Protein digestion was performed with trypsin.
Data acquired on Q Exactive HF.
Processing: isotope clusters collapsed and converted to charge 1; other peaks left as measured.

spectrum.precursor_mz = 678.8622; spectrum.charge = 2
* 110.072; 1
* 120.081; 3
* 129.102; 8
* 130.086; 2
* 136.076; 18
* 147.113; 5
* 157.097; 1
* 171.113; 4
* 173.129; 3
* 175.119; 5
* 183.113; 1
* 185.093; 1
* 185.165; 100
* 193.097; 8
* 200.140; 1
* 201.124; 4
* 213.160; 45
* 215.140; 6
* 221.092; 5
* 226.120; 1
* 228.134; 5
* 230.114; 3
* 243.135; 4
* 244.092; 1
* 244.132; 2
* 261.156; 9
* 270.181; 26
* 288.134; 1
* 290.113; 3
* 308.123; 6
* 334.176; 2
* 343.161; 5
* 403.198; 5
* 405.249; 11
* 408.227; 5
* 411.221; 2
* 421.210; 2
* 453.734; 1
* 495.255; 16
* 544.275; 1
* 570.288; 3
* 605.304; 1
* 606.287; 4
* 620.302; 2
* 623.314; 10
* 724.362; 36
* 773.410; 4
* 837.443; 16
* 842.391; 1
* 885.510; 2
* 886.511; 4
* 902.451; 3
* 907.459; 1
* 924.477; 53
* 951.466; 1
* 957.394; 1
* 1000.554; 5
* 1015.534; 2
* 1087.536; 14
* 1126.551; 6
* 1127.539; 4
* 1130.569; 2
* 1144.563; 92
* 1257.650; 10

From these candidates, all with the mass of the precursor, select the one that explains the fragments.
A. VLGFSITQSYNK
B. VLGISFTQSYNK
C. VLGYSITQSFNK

The answer is C.

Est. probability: 0.99
Fragment annotation:
147.113: y1 +K
261.156: y2 +N
408.227: y3 +F
495.255: y4 +S
623.314: y5 +Q
724.362: y6 +T
837.443: y7 +I
924.477: y8 +S
1087.536: y9 +Y
544.275: y9^2
1144.563: y10 +G
1257.650: y11 +L
213.160: b2 +VL
270.181: b3 +G
129.102: y1-H2O
130.086: y1-NH3
244.132: y2-NH3
605.304: y5-H2O
606.287: y5-NH3
907.459: y8-NH3
453.734: y8-H2O^2
1126.551: y10-H2O
1127.539: y10-NH3
185.165: a2
171.113: int LG
173.129: int SI-CO
183.113: int SI-H2O
193.097: int GY-CO
201.124: int SI
215.140: int IT
221.092: int GY
230.114: int TQ
290.113: int GYS-H2O
308.123: int GYS
334.176: int LGY
421.210: int LGYS
120.081: F immonium
136.076: Y immonium